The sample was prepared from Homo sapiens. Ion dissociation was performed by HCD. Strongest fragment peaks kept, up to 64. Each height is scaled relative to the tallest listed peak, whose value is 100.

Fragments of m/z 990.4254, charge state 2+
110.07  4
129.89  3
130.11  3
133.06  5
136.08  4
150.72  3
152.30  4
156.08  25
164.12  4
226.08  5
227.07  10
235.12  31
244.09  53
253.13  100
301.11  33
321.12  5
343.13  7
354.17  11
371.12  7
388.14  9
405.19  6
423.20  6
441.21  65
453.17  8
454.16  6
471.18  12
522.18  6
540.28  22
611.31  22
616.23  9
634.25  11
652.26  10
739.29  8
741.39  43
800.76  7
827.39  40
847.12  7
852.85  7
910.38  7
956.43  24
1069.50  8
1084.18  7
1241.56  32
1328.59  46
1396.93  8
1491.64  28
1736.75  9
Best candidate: DQGSTYSGDLESEAVSTPH
Confidence in the match: confident
PTMs: none
Molecular formula: C81H122N22O36
Error: -1.5 ppm
Backbone bonds with an ion: 15 of 18
Protein: Zinc finger MYM-type protein 4 (ZMYM4, Q5VZL5)
Protein's organism: Homo sapiens
Peak annotations: imm H (110.07), imm Y (136.08), y1 (156.08), b2-H2O (226.08), b2-NH3 (227.07), y2-H2O (235.12), b2 (244.09), y2 (253.13), b3 (301.11), y3 (354.17), b4-NH3 (371.12), b4 (388.14), y4-H2O (423.20), y4 (441.21), b5-H2O (471.18), y5 (540.28), y6 (611.31), b6-H2O (634.25), b6 (652.26), b7 (739.29), y8 (827.39), y9 (956.43), y10 (1069.50), y12 (1241.56), y13 (1328.59), y14 (1491.64), y17 (1736.75)